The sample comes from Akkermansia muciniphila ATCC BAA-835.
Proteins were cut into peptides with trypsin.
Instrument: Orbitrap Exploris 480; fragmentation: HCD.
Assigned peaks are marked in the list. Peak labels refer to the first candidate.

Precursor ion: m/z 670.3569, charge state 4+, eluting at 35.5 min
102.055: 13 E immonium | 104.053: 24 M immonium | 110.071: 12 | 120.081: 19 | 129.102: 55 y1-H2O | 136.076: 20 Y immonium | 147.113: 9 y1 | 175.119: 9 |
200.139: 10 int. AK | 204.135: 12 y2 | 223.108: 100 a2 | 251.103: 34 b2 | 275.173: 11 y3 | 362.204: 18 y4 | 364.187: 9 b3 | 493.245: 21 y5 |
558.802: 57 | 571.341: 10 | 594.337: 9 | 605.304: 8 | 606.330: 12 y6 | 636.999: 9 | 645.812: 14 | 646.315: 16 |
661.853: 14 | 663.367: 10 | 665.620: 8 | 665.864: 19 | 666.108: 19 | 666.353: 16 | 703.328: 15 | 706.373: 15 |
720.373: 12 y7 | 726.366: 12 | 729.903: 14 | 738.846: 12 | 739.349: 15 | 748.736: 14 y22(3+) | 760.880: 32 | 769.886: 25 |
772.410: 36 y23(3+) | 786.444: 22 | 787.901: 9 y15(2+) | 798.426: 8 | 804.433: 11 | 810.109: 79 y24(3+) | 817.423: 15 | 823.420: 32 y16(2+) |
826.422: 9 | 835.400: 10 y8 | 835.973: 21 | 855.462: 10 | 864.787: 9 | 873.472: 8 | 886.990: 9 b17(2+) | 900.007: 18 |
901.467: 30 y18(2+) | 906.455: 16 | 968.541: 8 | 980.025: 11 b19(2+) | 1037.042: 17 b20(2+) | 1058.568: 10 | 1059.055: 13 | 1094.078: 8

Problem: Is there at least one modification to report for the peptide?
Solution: None.

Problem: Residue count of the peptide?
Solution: Length: 26 residues.

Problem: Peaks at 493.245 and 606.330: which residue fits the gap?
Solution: Observed difference: 113.085. Matching residue: leucine or isoleucine (L/I). Residue mass: 113.084.

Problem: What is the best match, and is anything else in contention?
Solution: SYLAKGEKGVAARLQEAADNLMSAGK (high)